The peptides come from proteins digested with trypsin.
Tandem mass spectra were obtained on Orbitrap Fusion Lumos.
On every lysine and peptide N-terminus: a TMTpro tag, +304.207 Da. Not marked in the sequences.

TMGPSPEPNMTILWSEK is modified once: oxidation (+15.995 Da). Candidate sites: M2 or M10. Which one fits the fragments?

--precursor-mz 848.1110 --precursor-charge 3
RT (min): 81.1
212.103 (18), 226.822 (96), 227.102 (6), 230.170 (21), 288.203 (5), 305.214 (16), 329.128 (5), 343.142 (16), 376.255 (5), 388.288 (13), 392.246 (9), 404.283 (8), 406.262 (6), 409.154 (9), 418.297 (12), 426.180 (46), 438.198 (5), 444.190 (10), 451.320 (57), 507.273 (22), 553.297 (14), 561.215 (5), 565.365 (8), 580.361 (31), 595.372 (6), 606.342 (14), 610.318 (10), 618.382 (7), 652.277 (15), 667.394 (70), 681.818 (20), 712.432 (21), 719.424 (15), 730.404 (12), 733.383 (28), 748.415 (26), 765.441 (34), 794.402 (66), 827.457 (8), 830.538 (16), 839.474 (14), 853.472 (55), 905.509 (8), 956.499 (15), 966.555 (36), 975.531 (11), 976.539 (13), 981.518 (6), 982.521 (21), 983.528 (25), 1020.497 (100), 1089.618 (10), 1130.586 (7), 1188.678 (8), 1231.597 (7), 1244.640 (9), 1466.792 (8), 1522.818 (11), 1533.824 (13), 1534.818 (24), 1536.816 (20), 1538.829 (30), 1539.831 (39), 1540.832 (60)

The ion evidence from b(2) at 553.297, b(5) at 794.402 and b(7) at 1020.497 matches a modified M2 and not a modification on M10. site: M2 | peptide: TM[Oxidation]GPSPEPNMTILWSEK.

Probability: 99%
Ion assignments: 305.214 intact tag; 343.142 internal PNM; 406.262 b(1); 438.198 internal PEPN; 444.190 internal PNMT; 451.320 y(1); 553.297 b(2); 580.361 y(2); 610.318 b(3); 667.394 y(3); 730.404 b(5)-CH4SO; 794.402 b(5); 827.457 b(6)-CH4SO; 853.472 y(4); 956.499 b(7)-CH4SO; 966.555 y(5); 1020.497 b(7); 1231.597 b(9); 1522.818 y(10)